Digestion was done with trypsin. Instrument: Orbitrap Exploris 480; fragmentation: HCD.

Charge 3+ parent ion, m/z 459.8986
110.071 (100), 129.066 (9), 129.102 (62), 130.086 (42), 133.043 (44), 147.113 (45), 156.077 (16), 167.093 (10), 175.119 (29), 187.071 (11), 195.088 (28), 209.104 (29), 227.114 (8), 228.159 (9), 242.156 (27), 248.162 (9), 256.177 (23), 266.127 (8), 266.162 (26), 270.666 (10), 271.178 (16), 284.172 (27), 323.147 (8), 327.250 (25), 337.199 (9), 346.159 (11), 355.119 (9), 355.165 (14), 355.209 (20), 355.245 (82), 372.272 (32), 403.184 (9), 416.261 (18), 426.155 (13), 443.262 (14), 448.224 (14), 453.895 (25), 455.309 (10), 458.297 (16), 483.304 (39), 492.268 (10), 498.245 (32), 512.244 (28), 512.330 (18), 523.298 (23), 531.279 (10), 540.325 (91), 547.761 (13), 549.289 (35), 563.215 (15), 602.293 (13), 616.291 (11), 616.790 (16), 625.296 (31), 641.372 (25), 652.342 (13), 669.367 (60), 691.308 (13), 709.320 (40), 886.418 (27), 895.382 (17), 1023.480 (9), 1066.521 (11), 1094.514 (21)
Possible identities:
  RVVQGEC[Carbamidomethyl]GHAHK 99%
Modifications: carbamidomethylation on C7
Formula: C56H92N22O17S
Calculated monoisotopic mass: 1376.6732 Da
Precursor mass error: +0.6 ppm
Intensity explained: 80%
Neutral mass: 1376.674 Da
Annotation:
- y1, 147.113
- y2, 284.172
- y3, 355.209
- y4, 492.268
- y5, 549.289
- y6, 709.320
- y6 2+, 355.165
- y8, 895.382
- b2, 256.177
- b3, 355.245
- b4, 483.304
- b4 2+, 242.156
- b5, 540.325
- b5 2+, 270.666
- b6, 669.367
- b8, 886.418
- b9, 1023.480
- b9 2+, 512.244
- b10, 1094.514
- b10 2+, 547.761
- b11 2+, 616.291
- y1-H2O, 129.102
- y1-NH3, 130.086
- y2-H2O, 266.162
- y3-H2O, 337.199
- y11-H2O 2+, 602.293
- b5-NH3, 523.298
- b6-NH3, 652.342
- a3, 327.250
- a4, 455.309
- a5, 512.330
- a6, 641.372
- a10, 1066.521
- parent-H2O 3+, 453.895
- int GH-CO, 167.093
- int GE, 187.071
- int GH, 195.088
- int HA, 209.104
- int GHA, 266.127
- int C[Carbamidomethyl]GH, 355.119
- int GHAH, 403.184
- int C[Carbamidomethyl]GHA, 426.155
- imm H, 110.071
- imm C(cam), 133.043
- b11 2+ iso1, 616.790